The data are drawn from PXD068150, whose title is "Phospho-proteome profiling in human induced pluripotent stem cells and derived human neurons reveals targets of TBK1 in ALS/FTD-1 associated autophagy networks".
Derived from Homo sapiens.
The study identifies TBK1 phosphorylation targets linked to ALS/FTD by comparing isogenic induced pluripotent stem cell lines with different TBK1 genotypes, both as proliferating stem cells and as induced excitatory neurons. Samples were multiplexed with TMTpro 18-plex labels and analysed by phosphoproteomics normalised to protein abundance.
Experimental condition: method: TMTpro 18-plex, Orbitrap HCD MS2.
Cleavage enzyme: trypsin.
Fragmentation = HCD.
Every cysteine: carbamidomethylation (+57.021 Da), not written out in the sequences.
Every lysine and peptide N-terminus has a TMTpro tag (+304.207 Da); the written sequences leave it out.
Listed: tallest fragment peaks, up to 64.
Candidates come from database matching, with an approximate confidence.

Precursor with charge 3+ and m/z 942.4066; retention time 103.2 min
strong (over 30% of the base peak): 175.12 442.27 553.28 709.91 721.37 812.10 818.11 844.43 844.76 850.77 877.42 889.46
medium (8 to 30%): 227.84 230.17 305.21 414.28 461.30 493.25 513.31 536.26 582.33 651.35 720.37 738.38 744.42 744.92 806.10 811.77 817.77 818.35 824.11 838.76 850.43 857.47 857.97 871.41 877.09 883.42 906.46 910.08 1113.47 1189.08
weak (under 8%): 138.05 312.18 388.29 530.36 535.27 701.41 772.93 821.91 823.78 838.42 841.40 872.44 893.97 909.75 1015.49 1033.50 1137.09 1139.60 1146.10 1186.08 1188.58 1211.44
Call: HAS(+79.97)S(+79.97)S(+79.97)PES(+79.97)PKPAPAPGSHR, 99%
Theoretical neutral mass: 2824.2034 Da
Intensity explained: 38%
Bonds covered: 9 of 18
Source protein: Serine/arginine repetitive matrix protein 2 (SRRM2, Q9UQ35)
Observed mass: 2824.198 Da
Stretches of unproven order: P6-S8, P9-K10, P11-A12, P13-A14, P15-S17
Fragment ions: y1+ = 175.12; y2+ = 312.18; y5+ = 553.28; y7+ = 721.37; y9+ = 889.46; y11++ = 709.91; y14++ = 906.46; b1+ = 442.27; b2+ = 513.31; y5-H2O+ = 535.27; y5-NH3+ = 536.26; y9-NH3+ = 872.44; y12-H3PO4++ = 744.42; y14-H3PO4++ = 857.47; b3-H3PO4+ = 582.33; a1+ = 414.28; precursor-H3PO4+++ = 909.75; cleaved tag = 305.21; y12-H3PO4++ iso1 = 744.92; y14-H3PO4++ iso1 = 857.97; precursor-H3PO4+++ iso1 = 910.08